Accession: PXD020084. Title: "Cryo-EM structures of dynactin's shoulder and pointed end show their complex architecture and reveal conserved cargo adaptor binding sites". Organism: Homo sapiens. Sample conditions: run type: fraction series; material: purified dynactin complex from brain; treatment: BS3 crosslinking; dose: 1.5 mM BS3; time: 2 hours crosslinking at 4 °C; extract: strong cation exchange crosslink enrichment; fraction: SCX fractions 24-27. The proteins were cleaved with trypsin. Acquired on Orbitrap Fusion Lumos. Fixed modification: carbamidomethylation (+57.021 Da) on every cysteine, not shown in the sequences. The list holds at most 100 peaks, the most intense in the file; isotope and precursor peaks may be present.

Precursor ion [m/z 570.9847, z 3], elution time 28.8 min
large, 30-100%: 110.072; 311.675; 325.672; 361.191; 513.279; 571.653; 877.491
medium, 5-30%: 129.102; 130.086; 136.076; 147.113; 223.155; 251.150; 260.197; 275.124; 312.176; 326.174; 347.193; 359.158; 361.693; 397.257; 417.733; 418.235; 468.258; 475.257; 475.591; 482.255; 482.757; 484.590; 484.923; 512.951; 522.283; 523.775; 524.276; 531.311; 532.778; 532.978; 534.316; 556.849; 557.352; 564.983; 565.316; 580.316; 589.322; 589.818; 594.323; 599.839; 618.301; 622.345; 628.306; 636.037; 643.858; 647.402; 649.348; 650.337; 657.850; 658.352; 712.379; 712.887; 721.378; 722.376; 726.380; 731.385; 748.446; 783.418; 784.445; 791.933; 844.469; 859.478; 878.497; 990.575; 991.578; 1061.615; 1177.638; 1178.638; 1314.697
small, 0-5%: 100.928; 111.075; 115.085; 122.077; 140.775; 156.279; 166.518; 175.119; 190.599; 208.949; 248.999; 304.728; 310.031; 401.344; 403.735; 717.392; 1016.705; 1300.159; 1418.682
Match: DRIQHALETIHHLK
Match probability: 99%
Mods: none; Elemental formula: C75H123N25O21; Monoisotopic mass: 1709.9325 Da; Error: -0.2 ppm; Intensity explained: 69%; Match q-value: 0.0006; Organism: Homo sapiens; Measured neutral mass: 1709.932 Da; Order not shown by the fragments: D1-Q4
Fragment matches:
m/z 147.113: y(1)
m/z 260.197: y(2)
m/z 397.257: y(3)
m/z 534.316: y(4)
m/z 647.402: y(5)
m/z 748.446: y(6)
m/z 877.491: y(7)
m/z 990.575: y(8)
m/z 1061.615: y(9)
m/z 531.311: y(9)++
m/z 599.839: y(10)++
m/z 513.279: b(4)
m/z 650.337: b(5)
m/z 325.672: b(5)++
m/z 721.378: b(6)
m/z 361.191: b(6)++
m/z 417.733: b(7)++
m/z 482.255: b(8)++
m/z 532.778: b(9)++
m/z 1177.638: b(10)
m/z 589.322: b(10)++
m/z 1314.697: b(11)
m/z 657.850: b(11)++
m/z 726.380: b(12)++
m/z 129.102: y(1)-H2O
m/z 130.086: y(1)-NH3
m/z 859.478: y(7)-H2O
m/z 523.775: b(9)-H2O++
m/z 580.316: b(10)-H2O++
m/z 622.345: a(5)
m/z 564.983: precursor-H2O+++
m/z 223.155: int. IH-CO
m/z 251.150: int. IH
m/z 275.124: int. HH
m/z 110.072: Imm-H
m/z 111.075: Imm-H 13C
m/z 326.174: b(5)++ 13C
m/z 361.693: b(6)++ 13C
m/z 418.235: b(7)++ 13C
m/z 482.757: b(8)++ 13C
m/z 524.276: b(9)-H2O++ 13C
m/z 565.316: precursor-H2O+++ 13C
m/z 589.818: b(10)++ 13C
m/z 658.352: b(11)++ 13C
m/z 722.376: b(6) 13C
m/z 878.497: y(7) 13C
m/z 991.578: y(8) 13C
m/z 1178.638: b(10) 13C